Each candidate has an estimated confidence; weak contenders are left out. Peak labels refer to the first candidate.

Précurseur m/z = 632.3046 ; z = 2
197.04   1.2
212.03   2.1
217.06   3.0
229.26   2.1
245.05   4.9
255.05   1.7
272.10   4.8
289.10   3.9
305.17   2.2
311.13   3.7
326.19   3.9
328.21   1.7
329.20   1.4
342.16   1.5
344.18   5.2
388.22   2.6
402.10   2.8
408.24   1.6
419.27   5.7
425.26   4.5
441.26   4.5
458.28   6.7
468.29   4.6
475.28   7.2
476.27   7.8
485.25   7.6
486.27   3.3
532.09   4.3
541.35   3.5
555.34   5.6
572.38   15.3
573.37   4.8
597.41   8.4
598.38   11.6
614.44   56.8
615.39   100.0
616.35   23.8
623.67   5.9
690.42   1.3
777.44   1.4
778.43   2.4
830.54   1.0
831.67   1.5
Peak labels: none
Suggested sequence: no confident match
Observed mass: 1262.595 Da

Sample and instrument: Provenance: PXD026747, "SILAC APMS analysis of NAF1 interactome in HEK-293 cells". The sample was taken from Homo sapiens. Conditions of this sample: strain: Flp-In T-REx 293; material: cells; time: 3 h induction. Digested with trypsin. Instrument = LTQ Orbitrap Elite. Fragment tolerance: 0.5 m/z.